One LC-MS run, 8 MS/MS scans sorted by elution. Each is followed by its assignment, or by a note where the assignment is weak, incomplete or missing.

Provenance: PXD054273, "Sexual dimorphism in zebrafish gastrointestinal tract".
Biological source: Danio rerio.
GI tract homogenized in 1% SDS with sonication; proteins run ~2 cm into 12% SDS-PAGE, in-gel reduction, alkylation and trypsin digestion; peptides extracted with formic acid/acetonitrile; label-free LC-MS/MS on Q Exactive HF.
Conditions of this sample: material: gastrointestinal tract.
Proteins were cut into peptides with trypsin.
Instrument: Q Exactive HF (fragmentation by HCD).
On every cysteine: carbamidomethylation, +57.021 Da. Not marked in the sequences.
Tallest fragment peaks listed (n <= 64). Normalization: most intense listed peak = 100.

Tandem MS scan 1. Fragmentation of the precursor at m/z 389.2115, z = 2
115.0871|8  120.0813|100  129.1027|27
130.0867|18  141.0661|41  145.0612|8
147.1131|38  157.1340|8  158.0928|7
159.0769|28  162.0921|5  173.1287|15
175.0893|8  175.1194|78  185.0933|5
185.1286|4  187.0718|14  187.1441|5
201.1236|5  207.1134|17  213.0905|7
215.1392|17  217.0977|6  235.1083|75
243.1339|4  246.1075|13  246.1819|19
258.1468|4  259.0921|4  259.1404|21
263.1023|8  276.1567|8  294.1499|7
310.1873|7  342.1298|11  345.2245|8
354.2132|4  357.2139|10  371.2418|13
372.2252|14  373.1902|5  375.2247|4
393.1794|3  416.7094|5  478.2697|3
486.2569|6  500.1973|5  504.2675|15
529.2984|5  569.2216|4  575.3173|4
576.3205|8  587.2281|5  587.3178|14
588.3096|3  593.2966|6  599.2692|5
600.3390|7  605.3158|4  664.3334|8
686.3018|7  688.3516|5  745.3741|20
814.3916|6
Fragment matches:
- y1-H2O, 129.1027
- y1-NH3, 130.0867
- y1, 147.1131
- a2, 157.1340
- b2, 185.1286
- y2, 294.1499
- precursor-CH4SO²⁺, 357.2139
- y4, 478.2697
- y5-CH4SO, 529.2984
- y5, 593.2966
- y6-CH4SO, 600.3390
- y6, 664.3334
Putative IDs: {"IADAIM[Oxidation]K": 0.90}
Modifications: oxidation on M6; Explained intensity: 16%; Observed mass: 776.408 Da; Order taken from the database: A4-I5

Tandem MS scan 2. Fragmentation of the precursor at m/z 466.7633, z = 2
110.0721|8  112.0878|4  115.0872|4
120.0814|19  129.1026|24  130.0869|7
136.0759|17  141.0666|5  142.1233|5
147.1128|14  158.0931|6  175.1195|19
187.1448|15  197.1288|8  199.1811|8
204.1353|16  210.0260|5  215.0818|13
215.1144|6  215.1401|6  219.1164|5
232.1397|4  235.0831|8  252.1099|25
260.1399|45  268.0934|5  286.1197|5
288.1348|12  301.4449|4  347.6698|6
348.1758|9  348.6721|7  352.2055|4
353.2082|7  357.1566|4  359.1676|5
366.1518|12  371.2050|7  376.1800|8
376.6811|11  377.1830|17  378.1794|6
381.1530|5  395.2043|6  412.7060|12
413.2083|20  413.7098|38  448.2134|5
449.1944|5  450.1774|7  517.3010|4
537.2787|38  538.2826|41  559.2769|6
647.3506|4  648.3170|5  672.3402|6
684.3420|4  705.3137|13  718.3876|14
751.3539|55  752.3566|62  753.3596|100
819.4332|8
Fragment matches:
- immonium H, 110.0721
- y1-H2O, 129.1026
- y1-NH3, 130.0869
- immonium Y, 136.0759
- y1, 147.1128
- a2, 187.1448
- b2-H2O, 197.1288
- b2, 215.1401
- y3, 371.2050
- y5, 647.3506
- y6, 718.3876
- y7, 819.4332
Putative IDs: {"LTAYLHSK": 0.90}
Modifications: none; Explained intensity: 15%; Observed mass: 931.512 Da; Order taken from the database: Y4-L5, H6-S7

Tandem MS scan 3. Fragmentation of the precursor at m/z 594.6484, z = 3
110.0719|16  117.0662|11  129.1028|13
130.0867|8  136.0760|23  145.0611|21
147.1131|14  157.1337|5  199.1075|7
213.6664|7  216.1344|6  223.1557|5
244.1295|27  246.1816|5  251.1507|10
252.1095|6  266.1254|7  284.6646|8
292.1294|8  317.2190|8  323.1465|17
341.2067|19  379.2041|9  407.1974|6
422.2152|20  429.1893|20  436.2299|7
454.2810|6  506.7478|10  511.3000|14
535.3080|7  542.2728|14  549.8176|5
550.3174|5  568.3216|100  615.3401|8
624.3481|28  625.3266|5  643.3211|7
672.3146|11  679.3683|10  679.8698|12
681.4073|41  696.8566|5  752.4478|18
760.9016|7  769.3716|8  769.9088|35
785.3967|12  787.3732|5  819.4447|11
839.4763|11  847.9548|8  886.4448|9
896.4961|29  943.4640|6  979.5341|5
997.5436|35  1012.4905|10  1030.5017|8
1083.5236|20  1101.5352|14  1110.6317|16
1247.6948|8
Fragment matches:
- immonium H, 110.0719
- a2, 117.0662
- y1-H2O, 129.1028
- y1-NH3, 130.0867
- immonium Y, 136.0760
- b2, 145.0611
- y1, 147.1131
- a3, 216.1344
- int. HL-CO, 223.1557
- b3, 244.1295
- y2, 246.1816
- int. HL, 251.1507
- int. GGH, 252.1095
- int. QH, 266.1254
- y6²⁺, 284.6646
- int. YQ, 292.1294
- y3, 317.2190
- int. GGHA, 323.1465
- y7²⁺, 341.2067
- b4, 407.1974
- int. YQH, 429.1893
- y4, 454.2810
- b10-H2O²⁺, 506.7478
- y5, 511.3000
- int. YQHL, 542.2728
- y6, 568.3216
- y13-H2O²⁺, 615.3401
- y13²⁺, 624.3481
- b6, 672.3146
- y14-H2O²⁺, 679.3683
- y14-NH3²⁺, 679.8698
- y7, 681.4073
- y8, 752.4478
- y15-H2O²⁺, 760.9016
- y15²⁺, 769.9088
- b7, 785.3967
- y16²⁺, 819.4447
- y9, 839.4763
- y17²⁺, 847.9548
- b8, 886.4448
- y10, 896.4961
- b9, 943.4640
- y11-H2O, 979.5341
- y11, 997.5436
- b10-H2O, 1012.4905
- b10, 1030.5017
- b11-H2O, 1083.5236
- b11, 1101.5352
- y12, 1110.6317
- y13, 1247.6948
Putative IDs: {"SGVYQHLTGSALGGHAVK": 0.99}
Modifications: none; Explained intensity: 89%; Observed mass: 1780.923 Da; Order taken from the database: none

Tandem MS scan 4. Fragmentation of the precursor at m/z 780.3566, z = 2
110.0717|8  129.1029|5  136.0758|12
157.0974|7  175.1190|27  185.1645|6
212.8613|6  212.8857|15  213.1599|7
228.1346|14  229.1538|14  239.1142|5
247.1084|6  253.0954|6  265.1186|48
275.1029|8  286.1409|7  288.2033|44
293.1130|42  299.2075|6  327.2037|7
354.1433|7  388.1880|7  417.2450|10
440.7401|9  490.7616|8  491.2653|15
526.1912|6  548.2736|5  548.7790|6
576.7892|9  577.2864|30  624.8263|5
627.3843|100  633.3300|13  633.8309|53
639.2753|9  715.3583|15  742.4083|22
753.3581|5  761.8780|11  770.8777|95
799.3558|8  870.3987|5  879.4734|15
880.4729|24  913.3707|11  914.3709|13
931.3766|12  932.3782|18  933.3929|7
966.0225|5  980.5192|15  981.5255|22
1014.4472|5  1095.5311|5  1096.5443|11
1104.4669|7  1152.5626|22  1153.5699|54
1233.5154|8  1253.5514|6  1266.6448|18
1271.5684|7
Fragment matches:
- a2, 129.1029
- immonium Y, 136.0758
- b2, 157.0974
- b3, 228.1346
- a4, 299.2075
- b4, 327.2037
- y6, 799.3558
- y7, 870.3987
- y9, 1104.4669
- y10, 1233.5154
Putative IDs: {"VGAVESM[Oxidation]AYDWTSK": 0.90}
Modifications: oxidation on M7; Explained intensity: 8%; Observed mass: 1558.699 Da; Order taken from the database: V1-G2, S6-M7, Y9-K14
Probably co-isolated: EYLGDTHDPIEIR [z=2] - y1 175.1190, y2 288.2033, b2 293.1130, y3 417.2450, y5 627.3843, y6 742.4083, y7 879.4734, b8 931.3766, y8 980.5192, y10 1152.5626

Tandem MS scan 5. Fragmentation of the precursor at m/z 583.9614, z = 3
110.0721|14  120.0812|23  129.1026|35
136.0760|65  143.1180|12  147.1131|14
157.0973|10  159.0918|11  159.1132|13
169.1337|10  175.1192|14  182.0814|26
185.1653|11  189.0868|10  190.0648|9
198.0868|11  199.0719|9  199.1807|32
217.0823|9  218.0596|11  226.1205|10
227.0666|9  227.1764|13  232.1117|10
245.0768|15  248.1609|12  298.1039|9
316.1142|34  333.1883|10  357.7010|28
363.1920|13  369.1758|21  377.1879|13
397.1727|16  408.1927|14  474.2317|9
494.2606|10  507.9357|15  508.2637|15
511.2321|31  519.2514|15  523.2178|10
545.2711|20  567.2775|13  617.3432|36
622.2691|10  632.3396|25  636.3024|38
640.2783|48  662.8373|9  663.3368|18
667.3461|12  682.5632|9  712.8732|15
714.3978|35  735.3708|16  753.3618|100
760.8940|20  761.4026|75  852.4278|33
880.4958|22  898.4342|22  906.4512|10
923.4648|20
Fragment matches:
- immonium H, 110.0721
- y1-H2O, 129.1026
- immonium Y, 136.0760
- y1, 147.1131
- b2-H2O, 226.1205
- b6²⁺, 377.1879
- y3, 408.1927
- b8²⁺, 508.2637
- y4, 523.2178
- y5, 636.3024
- b11-H2O²⁺, 662.8373
- b11-NH3²⁺, 663.3368
- y6, 735.3708
- b6, 753.3618
- b7, 852.4278
- y7, 898.4342
Putative IDs: {"DKIHCVVYVIDTCK": 0.99}
Modifications: only the fixed ones; Explained intensity: 33%; Observed mass: 1748.862 Da; Order taken from the database: D1-V6, T12-C13

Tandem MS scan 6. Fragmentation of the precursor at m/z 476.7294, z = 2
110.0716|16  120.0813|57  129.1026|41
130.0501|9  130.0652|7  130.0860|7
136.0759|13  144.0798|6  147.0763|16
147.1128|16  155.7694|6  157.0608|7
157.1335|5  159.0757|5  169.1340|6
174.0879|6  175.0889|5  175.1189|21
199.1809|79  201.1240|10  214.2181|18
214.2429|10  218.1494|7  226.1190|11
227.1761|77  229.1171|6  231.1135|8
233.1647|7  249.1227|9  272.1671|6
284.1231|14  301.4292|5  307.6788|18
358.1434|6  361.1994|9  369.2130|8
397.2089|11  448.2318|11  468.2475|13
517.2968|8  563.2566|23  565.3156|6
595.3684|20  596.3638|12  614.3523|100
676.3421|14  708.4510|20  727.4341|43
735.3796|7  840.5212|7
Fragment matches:
- immonium F, 120.0813
- y1, 175.1189
- a2, 249.1227
- y2, 361.1994
- y3, 448.2318
- y4, 563.2566
- y5, 676.3421
Putative IDs: {"EFIDSWR": 0.50, "EFLDSWR": 0.50}
The I/L forms fit the peaks equally well.
Observed mass: 951.444 Da

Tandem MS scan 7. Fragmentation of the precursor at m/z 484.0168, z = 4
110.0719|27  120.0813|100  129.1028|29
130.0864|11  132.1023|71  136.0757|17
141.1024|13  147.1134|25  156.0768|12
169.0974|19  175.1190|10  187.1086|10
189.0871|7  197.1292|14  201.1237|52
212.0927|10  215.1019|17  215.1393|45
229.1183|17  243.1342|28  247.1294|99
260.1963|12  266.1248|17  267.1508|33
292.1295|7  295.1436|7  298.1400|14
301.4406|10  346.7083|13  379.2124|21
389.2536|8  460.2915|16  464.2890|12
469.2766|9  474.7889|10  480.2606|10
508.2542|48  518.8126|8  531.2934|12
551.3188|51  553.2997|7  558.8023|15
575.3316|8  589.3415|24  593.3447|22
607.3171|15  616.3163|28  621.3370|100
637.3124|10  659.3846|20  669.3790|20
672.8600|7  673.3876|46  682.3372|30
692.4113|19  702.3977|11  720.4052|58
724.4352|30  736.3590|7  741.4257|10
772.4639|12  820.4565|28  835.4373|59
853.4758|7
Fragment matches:
- immonium F, 120.0813
- y1, 175.1190
- b3, 389.2536
- b4, 460.2915
- b9-NH3²⁺, 508.2542
- y4, 531.2934
- y14³⁺, 553.2997
- y9²⁺, 558.8023
- b5, 589.3415
- y10-H2O²⁺, 607.3171
- y10²⁺, 616.3163
- y5, 659.3846
- y11²⁺, 672.8600
- y6, 772.4639
Putative IDs: {"KFLAELDTNEIKENLR": 0.99}
Modifications: none; Explained intensity: 21%; Observed mass: 1932.038 Da; Order taken from the database: K1-F2, T8-E10, E13-L15

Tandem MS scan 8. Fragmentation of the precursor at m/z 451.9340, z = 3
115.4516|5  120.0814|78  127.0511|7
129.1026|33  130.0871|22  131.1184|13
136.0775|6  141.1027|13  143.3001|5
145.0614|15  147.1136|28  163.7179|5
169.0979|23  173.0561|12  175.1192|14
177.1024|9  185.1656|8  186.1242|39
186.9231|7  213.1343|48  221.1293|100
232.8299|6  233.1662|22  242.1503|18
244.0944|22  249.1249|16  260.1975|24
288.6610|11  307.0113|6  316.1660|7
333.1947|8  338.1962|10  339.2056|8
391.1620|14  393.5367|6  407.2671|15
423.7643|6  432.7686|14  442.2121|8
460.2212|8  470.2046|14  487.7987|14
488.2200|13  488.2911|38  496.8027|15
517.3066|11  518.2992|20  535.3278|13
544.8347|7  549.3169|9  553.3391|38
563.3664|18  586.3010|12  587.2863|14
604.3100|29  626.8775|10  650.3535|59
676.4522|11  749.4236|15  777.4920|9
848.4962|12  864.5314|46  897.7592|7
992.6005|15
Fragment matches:
- immonium F, 120.0814
- y1, 175.1192
- a2, 221.1293
- b2, 249.1249
- y7-H2O²⁺, 423.7643
- y7²⁺, 432.7686
- y8-H2O²⁺, 487.7987
- y8-NH3²⁺, 488.2911
- y8²⁺, 496.8027
- y9-NH3²⁺, 544.8347
- y9²⁺, 553.3391
- y4, 563.3664
- y10²⁺, 626.8775
- y5, 676.4522
- y6, 777.4920
- y7, 864.5314
- y8, 992.6005
Putative IDs: {"TFIQSTIKFLR": 0.99}
Modifications: none; Explained intensity: 38%; Observed mass: 1352.780 Da; Order taken from the database: K8-L10